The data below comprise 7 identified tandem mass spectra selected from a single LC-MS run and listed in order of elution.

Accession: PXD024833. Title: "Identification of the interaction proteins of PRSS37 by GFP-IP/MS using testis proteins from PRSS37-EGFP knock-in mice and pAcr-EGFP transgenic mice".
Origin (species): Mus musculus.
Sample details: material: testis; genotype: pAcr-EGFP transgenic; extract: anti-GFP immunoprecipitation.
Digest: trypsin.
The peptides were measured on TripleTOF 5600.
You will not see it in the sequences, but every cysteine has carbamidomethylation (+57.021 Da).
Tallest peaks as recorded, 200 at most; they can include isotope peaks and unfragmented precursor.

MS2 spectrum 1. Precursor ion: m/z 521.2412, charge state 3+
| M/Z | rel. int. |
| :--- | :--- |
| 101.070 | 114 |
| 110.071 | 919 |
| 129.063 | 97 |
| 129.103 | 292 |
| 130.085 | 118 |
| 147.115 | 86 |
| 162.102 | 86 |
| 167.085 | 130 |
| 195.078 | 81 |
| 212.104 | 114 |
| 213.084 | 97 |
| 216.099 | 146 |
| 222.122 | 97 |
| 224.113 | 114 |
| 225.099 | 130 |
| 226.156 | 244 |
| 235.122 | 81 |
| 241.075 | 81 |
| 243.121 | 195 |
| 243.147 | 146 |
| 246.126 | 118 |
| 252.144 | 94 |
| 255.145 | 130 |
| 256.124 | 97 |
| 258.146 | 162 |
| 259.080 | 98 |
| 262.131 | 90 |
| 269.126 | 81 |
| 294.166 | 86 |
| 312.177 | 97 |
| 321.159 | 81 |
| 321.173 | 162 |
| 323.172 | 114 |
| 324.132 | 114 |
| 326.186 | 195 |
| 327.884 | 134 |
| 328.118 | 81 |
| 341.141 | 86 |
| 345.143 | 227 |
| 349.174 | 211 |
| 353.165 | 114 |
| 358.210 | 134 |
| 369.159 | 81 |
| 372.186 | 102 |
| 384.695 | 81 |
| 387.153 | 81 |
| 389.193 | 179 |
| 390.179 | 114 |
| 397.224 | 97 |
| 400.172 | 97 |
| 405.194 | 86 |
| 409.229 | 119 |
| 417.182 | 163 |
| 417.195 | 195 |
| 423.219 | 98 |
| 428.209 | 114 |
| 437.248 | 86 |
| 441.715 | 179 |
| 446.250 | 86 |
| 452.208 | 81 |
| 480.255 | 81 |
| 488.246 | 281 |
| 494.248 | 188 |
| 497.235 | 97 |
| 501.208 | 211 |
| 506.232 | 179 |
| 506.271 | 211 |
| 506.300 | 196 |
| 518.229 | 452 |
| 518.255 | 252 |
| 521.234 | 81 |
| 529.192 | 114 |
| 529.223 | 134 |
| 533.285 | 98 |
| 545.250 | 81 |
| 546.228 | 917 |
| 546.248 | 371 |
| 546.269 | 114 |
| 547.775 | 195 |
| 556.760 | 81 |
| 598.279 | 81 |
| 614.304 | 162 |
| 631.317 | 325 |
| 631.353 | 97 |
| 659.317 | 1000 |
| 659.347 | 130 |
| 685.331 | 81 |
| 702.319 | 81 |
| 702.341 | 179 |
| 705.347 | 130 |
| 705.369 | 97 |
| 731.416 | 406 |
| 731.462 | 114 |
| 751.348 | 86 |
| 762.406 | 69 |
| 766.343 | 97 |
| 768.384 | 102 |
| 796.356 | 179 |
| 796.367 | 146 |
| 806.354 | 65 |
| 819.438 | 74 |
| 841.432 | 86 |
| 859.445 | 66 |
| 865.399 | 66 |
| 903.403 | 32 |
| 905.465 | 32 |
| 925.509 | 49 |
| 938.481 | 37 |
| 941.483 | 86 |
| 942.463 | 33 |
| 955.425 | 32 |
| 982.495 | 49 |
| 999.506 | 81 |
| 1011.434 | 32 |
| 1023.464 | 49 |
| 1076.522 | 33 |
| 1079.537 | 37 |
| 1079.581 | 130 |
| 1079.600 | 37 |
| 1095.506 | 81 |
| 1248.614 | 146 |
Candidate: RMEELHSQEM[Oxidation]QK
Match confidence: 99%
Next best: none found
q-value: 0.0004 | Neutral mass: 1560.702 Da
Interpreted peaks: 147.115 y(1) +K; 766.343 y(6); 903.403 y(7) +H; 452.208 y(7)(2+); 417.195 b(3) +RME; 546.228 b(4) +E; 659.317 b(5) +L; 796.367 b(6) +H; 506.232 b(8)(2+) +SQ; 129.103 y(1)-18; 130.085 y(1)-17; 258.146 y(2)-17; 358.210 y(3)-64; 702.341 y(6)-64; 400.172 b(3)-17; 321.159 b(5)-18(2+); 390.179 b(6)-17(2+); 865.399 b(7)-18; 497.235 b(8)-18(2+); 389.193 a(3); 768.384 a(6); 345.143 internal SQE; 101.070 Imm-Q; 110.071 Imm-H

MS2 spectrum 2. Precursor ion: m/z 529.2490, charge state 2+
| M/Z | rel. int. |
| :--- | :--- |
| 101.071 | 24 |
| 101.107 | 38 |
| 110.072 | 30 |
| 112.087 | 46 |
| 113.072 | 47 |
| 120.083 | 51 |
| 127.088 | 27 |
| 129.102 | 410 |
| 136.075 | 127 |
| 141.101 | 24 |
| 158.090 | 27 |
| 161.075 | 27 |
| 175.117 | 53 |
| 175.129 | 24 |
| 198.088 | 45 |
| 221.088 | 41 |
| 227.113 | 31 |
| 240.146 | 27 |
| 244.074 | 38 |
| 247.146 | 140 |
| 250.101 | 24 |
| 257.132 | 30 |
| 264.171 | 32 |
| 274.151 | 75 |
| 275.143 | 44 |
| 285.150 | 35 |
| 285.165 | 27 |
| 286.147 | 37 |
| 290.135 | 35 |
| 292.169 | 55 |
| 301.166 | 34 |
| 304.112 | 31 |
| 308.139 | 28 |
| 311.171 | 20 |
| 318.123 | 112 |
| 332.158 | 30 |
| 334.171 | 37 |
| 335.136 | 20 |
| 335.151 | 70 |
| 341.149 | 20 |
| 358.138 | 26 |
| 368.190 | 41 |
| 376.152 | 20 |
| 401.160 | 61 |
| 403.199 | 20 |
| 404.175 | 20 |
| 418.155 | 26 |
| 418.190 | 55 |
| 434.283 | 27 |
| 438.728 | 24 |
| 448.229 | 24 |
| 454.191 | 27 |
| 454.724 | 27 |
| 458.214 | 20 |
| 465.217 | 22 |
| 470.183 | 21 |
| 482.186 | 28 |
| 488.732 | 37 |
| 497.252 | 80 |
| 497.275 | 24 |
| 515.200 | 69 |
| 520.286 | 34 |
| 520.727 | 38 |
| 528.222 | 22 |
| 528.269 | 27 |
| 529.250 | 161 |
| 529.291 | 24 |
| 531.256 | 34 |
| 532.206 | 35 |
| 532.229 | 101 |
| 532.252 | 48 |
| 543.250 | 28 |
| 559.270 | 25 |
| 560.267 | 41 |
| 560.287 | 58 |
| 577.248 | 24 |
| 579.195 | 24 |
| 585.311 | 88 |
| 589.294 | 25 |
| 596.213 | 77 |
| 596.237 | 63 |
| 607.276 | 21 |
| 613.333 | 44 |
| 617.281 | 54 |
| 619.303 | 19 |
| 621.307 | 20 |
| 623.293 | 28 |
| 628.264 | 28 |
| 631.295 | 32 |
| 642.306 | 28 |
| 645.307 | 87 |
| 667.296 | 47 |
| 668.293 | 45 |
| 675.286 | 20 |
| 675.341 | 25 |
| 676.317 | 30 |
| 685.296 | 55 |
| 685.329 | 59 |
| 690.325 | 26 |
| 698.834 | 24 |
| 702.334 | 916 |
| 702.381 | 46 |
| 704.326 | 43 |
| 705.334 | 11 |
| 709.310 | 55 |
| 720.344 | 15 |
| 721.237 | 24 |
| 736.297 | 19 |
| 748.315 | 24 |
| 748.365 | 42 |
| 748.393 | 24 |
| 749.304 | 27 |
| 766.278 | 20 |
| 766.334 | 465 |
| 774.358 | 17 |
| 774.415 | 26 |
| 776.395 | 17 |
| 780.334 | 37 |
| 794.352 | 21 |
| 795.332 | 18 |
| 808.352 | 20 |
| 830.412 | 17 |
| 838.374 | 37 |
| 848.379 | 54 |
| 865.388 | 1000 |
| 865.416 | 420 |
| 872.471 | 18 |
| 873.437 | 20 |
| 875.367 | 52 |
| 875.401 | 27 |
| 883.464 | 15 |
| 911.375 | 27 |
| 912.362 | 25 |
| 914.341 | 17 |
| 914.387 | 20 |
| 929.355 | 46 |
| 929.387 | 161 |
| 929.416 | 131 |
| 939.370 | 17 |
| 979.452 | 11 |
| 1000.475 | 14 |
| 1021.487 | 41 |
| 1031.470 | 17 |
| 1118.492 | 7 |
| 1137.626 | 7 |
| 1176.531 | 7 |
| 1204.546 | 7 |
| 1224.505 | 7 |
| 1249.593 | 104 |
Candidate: KYGLNM[Oxidation]CR
Match confidence: 99%
Next best: none found
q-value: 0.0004 | Neutral mass: 1056.483 Da
Interpreted peaks: 175.117 y(1) +R; 335.151 y(2) +C; 482.186 y(3) +M[Oxidation]; 596.237 y(4) +N; 709.310 y(5) +L; 766.334 y(6) +G; 929.387 y(7) +Y; 292.169 b(2) +KY; 158.090 y(1)-17; 318.123 y(2)-17; 418.190 y(3)-64; 532.229 y(4)-64; 579.195 y(4)-17; 702.334 y(6)-64; 749.304 y(6)-17; 912.362 y(7)-17; 274.151 b(2)-18; 275.143 b(2)-17; 332.158 b(3)-17; 865.388 b(7)-18; 101.107 a(1); 264.171 a(2); 497.252 parent-64(2+); 520.727 parent-17(2+); 529.250 parent(2+); 112.087 Imm-R-17; 136.075 Imm-Y

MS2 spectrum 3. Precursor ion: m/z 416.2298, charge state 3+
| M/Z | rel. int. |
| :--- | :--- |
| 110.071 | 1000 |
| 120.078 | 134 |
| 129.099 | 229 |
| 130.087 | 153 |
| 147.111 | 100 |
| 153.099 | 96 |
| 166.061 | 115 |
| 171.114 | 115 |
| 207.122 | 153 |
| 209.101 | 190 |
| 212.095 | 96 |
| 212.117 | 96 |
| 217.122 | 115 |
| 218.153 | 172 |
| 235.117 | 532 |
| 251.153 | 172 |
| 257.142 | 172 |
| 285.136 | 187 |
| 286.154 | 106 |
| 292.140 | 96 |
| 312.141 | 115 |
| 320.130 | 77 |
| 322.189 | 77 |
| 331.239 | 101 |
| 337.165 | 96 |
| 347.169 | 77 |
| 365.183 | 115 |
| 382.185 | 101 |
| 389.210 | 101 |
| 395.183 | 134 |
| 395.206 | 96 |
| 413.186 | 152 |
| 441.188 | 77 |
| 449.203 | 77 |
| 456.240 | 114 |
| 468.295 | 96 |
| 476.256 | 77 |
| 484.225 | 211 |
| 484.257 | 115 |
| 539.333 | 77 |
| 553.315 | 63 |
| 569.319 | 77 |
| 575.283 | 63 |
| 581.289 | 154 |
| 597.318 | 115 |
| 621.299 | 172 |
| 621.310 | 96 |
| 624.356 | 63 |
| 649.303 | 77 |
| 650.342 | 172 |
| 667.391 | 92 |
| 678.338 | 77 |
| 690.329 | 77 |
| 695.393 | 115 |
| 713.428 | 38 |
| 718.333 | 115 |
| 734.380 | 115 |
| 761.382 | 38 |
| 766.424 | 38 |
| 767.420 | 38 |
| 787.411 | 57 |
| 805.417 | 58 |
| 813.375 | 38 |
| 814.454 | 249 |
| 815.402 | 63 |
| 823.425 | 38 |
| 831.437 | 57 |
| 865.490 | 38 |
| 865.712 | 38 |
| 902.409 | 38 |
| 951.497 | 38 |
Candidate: TPPHFQAHLAK
Match confidence: 99%
Next best: none found
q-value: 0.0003 | Neutral mass: 1245.668 Da
Interpreted peaks: 147.111 y(1) +K; 218.153 y(2) +A; 331.239 y(3) +L; 468.295 y(4) +H; 539.333 y(5) +A; 667.391 y(6) +Q; 814.454 y(7) +F; 951.497 y(8) +H; 476.256 y(8)(2+); 130.087 y(1)-17; 690.329 b(6)-18; 761.382 b(7)-18; 171.114 a(2); 322.189 internal AHL; 337.165 internal QAH; 581.289 internal PHFQA; 678.338 internal PPHFQA; 110.071 Imm-H; 120.078 Imm-F

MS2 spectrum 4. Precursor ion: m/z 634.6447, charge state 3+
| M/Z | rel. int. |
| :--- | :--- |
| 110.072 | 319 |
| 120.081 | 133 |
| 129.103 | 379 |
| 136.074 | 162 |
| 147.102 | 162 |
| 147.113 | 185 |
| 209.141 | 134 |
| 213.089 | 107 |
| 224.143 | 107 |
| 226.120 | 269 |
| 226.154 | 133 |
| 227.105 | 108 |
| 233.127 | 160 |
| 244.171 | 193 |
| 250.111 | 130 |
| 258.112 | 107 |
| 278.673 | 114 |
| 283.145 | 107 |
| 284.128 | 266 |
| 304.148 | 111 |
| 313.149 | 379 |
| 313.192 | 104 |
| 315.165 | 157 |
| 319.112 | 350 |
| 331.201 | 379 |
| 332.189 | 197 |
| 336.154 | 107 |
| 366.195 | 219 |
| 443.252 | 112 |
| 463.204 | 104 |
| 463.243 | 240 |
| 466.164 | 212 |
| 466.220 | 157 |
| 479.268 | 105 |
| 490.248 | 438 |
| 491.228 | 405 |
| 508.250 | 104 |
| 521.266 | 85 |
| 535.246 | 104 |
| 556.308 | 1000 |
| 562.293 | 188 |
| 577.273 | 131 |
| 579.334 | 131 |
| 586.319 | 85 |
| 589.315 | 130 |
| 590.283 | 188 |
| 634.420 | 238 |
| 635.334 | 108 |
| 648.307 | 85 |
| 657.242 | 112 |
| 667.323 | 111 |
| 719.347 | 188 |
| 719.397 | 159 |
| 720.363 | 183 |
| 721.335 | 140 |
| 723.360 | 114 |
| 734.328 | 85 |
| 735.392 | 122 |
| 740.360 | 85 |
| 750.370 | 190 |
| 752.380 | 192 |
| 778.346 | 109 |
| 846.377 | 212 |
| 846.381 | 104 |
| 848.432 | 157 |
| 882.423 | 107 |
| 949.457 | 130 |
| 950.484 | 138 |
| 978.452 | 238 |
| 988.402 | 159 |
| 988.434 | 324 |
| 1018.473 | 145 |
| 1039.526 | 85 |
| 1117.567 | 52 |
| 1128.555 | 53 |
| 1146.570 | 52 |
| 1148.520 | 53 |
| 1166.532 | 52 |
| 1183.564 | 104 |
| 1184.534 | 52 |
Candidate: QLEHVMGSATEYPQSPK
Match confidence: 99%
Next best: none found
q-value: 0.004 | Neutral mass: 1900.912 Da
Interpreted peaks: 147.113 y(1) +K; 244.171 y(2) +P; 331.201 y(3) +S; 556.308 y(5) +PQ; 848.432 y(7) +EY; 949.457 y(8) +T; 648.307 y(12)(2+); 508.250 b(4); 882.423 b(8); 1183.564 b(11) +ATE; 129.103 y(1)-18; 313.192 y(3)-18; 1146.570 y(11)-18; 224.143 b(2)-18; 490.248 b(4)-18; 491.228 b(4)-17; 589.315 b(5)-18; 590.283 b(5)-17; 720.363 b(6)-18; 721.335 b(6)-17; 778.346 b(7)-17; 1166.532 b(11)-17; 479.268 internal LEHV; 110.072 Imm-H; 136.074 Imm-Y

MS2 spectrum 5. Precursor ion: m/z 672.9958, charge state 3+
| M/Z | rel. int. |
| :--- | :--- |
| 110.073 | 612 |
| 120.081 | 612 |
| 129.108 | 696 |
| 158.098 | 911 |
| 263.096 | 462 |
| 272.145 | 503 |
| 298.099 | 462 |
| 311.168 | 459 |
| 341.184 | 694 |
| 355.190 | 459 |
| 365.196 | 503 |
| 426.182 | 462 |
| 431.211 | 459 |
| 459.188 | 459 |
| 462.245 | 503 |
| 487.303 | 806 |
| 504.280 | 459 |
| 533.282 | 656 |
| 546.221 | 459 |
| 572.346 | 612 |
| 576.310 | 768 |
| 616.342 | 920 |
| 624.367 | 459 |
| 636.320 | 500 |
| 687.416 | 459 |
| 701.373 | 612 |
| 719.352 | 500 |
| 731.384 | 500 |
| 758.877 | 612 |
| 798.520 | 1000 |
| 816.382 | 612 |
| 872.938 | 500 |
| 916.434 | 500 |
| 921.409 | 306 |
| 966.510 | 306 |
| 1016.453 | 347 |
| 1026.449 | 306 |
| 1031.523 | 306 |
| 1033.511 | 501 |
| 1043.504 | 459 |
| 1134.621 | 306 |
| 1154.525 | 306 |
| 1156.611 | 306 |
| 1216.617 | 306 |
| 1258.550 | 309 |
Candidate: GQSLDDLHTRYDELQAR
Match confidence: 90%
Next best: none found
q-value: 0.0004 | Neutral mass: 2015.966 Da
Interpreted peaks: 487.303 y(4); 616.342 y(5) +E; 701.373 y(11)(2+); 758.877 y(12)(2+) +D; 816.382 y(13)(2+) +D; 872.938 y(14)(2+) +L; 916.434 y(15)(2+) +S; 1033.511 y(8)-17; 636.320 y(10)-17(2+); 110.073 Imm-H

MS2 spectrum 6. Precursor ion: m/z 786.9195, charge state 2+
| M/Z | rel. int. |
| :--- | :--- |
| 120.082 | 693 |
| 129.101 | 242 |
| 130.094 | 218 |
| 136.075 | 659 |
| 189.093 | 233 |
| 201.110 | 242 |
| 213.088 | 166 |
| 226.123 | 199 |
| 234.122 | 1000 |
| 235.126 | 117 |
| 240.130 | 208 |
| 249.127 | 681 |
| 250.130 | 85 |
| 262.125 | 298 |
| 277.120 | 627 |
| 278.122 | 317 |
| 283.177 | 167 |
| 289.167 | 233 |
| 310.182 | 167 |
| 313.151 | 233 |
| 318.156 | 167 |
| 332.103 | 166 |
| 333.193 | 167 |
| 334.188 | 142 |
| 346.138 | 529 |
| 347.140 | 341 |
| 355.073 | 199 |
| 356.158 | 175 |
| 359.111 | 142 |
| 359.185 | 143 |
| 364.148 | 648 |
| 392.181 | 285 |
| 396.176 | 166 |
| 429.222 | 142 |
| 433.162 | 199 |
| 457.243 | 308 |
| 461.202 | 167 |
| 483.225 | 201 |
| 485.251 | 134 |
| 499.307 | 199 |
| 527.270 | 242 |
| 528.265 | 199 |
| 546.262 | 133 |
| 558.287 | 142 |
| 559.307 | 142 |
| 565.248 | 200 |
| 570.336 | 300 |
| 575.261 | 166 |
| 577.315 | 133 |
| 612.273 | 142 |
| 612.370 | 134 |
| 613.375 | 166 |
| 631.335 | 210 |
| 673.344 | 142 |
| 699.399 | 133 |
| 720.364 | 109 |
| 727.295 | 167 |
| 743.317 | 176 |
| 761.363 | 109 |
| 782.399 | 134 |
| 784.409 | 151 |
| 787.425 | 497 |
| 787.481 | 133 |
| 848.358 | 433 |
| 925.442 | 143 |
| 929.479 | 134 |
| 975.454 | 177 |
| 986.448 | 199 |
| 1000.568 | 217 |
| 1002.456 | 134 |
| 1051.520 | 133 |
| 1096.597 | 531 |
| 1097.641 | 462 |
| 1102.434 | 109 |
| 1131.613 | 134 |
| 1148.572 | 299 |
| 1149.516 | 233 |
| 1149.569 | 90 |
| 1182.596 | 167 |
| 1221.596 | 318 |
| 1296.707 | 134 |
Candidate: FESLPAGSTLIFYK
Match confidence: 90%
Next best: none found
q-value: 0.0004 | Neutral mass: 1571.824 Da
Interpreted peaks: 310.182 y(2) +YK; 457.243 y(3) +F; 570.336 y(4) +I; 1096.597 y(10); 1296.707 y(12) +SL; 277.120 b(2) +FE; 364.148 b(3) +S; 129.101 y(1)-18; 346.138 b(3)-18; 249.127 a(2); 313.151 internal PAGS; 120.082 Imm-F; 136.075 Imm-Y; 250.130 a(2) M+1

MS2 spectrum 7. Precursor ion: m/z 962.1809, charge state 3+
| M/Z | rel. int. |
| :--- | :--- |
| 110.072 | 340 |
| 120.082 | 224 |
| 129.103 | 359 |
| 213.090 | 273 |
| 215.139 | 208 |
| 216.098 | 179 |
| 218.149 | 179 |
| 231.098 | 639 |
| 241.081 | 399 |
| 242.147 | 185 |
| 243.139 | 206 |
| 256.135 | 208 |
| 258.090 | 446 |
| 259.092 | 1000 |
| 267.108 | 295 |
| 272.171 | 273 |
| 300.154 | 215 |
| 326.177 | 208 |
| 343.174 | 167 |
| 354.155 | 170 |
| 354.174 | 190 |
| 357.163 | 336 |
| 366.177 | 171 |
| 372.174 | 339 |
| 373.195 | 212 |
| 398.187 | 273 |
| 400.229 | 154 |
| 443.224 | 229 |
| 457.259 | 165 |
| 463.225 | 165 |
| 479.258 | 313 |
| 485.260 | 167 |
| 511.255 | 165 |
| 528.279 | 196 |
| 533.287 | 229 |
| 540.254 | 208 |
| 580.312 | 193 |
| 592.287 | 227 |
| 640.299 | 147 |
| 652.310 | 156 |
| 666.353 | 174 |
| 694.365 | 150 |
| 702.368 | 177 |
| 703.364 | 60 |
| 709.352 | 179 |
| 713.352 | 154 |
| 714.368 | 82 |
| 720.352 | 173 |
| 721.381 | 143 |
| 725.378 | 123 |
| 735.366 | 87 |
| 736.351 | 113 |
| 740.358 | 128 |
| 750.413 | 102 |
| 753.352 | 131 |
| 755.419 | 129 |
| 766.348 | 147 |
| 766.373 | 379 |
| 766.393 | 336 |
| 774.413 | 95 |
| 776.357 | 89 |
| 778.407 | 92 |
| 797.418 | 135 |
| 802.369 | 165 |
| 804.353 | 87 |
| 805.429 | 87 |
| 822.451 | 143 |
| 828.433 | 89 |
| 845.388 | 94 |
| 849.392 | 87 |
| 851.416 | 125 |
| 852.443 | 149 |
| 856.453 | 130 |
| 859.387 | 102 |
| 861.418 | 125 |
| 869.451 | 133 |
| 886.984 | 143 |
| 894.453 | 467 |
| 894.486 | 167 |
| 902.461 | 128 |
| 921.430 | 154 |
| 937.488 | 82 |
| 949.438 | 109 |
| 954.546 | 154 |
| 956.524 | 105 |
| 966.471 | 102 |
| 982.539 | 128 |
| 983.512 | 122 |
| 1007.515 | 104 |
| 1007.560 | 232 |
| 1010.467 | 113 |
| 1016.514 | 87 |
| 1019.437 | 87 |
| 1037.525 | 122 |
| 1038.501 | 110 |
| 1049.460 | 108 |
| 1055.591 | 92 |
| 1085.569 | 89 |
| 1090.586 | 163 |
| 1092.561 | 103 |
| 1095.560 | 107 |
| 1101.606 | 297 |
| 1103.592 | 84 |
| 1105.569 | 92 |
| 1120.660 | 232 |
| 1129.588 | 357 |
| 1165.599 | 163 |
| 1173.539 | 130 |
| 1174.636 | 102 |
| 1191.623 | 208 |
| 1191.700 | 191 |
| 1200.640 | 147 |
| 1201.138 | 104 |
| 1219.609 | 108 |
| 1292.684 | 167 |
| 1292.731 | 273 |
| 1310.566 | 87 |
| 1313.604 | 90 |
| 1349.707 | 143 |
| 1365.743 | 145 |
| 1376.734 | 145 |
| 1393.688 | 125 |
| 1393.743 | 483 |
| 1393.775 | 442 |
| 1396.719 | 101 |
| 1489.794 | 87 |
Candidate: EELLANTELVEHITTALIKGELYER
Match confidence: 99%
Next best: none found
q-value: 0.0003 | Neutral mass: 2883.521 Da
Interpreted peaks: 580.312 y(4); 709.352 y(5) +E; 766.373 y(6) +G; 894.453 y(7) +K; 1007.560 y(8) +I; 1292.731 y(11) +TAL; 1393.775 y(12) +T; 822.451 y(14)(2+) +HI; 886.984 y(15)(2+) +E; 1200.640 y(21)(2+); 259.092 b(2) +EE; 372.174 b(3) +L; 485.260 b(4) +L; 1103.592 y(9)-17; 1174.636 y(10)-17; 1376.734 y(12)-17; 1191.623 y(21)-18(2+); 241.081 b(2)-18; 1095.560 b(10)-17; 231.098 a(2); 956.524 parent-17(3+); 300.154 internal GEL; 366.177 internal VEH; 479.258 internal LVEH; 110.072 Imm-H; 1201.138 y(21)(2+) M+1